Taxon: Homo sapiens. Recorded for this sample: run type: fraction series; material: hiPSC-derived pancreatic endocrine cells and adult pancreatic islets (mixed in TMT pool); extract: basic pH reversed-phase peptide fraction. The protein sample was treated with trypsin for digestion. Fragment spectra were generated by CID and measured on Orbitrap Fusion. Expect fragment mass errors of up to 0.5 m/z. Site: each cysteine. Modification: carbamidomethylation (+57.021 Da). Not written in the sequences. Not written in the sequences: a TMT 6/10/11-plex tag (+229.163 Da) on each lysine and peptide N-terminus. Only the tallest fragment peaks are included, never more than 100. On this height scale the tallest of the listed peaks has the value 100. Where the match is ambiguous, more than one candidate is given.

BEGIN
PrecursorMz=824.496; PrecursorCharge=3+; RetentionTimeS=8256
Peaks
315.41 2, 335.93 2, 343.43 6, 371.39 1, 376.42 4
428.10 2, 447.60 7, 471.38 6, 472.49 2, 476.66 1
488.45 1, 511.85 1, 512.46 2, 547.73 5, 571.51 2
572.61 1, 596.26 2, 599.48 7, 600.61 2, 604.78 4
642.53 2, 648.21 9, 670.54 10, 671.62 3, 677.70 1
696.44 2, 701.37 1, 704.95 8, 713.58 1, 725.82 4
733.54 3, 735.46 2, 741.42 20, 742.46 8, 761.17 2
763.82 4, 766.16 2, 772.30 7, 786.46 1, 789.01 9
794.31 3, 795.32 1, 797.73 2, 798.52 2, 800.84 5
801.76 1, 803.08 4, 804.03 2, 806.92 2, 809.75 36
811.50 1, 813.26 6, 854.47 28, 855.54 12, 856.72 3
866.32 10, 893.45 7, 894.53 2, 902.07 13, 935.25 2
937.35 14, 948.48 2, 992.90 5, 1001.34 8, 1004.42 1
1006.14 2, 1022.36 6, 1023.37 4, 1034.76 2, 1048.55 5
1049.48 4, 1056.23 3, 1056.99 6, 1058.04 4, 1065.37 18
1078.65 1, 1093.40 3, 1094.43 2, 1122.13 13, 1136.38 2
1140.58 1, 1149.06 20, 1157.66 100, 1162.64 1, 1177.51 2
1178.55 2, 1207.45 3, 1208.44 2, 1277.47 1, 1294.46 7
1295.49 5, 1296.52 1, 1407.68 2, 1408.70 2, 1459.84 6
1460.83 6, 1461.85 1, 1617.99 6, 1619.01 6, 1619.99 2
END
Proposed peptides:
1. LQQAALPLLSNAECKK (99%)
Molecular formula: C101[13C]12H194N25[15N]3O30S | Calculated monoisotopic mass: 2470.4550 Da | Bond coverage: 12 of 15 | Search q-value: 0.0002 | Order not fixed by the main ion series: N11-E13
Matched peaks:
  376.42 y(1)
  733.54 y(2)
  893.45 y(3)
  1207.45 y(6)
  648.21 y(7)(2+)
  761.17 y(9)(2+)
  1617.99 y(10)
  809.75 y(10)(2+)
  866.32 y(11)(2+)
  937.35 y(13)(2+)
  1001.34 y(14)(2+)
  1065.37 y(15)(2+)
  471.38 b(2)
  599.48 b(3)
  670.54 b(4)
  741.42 b(5)
  854.47 b(6)
  1048.55 b(15)(2+)
  472.49 b(2) 13C
  600.61 b(3) 13C
  671.62 b(4) 13C
  742.46 b(5) 13C
  855.54 b(6) 13C
  894.53 y(3) 13C
  1208.44 y(6) 13C
  1619.01 y(10) 13C